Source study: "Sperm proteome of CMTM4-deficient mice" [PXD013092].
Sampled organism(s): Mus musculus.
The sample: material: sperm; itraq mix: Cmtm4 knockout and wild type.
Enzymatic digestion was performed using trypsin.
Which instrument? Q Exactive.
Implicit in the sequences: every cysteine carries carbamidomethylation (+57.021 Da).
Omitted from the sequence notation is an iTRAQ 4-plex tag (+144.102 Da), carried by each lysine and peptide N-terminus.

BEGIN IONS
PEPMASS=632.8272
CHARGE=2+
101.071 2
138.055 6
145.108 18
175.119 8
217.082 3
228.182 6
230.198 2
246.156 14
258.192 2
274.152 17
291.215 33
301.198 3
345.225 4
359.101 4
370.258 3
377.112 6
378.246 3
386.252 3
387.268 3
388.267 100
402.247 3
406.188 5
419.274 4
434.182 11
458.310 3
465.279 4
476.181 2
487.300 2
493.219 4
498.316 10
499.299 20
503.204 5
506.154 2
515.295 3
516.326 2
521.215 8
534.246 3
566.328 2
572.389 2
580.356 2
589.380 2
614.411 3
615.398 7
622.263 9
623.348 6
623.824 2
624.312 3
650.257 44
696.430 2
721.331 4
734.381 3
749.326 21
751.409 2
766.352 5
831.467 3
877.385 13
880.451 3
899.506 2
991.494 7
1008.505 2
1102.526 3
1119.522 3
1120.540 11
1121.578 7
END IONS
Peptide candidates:
  ECSEVQPK, 0.99
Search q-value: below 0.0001; Protein's organism: Mus musculus; Observed mass: 1263.640 Da; Stretches of unproven order: none
Peak labels: 101.07 = immonium Q, 145.11 = whole tag, 217.08 = SE internal, 246.16 = a1, 274.15 = b1, 291.22 = y1, 359.10 = CSE-18 internal, 370.26 = y2-18, 377.11 = CSE internal, 388.27 = y2, 406.19 = a2, 434.18 = b2, 476.18 = CSEV internal, 493.22 = a3, 498.32 = y3-18, 499.30 = y3-17, 503.20 = b3-18, 516.33 = y3, 521.22 = b3, 615.40 = y4, 622.26 = a4, 623.82 = parent-18^2, 624.31 = parent-17^2, 650.26 = b4, 721.33 = a5, 749.33 = b5, 831.47 = y6, 877.39 = b6, 991.49 = y7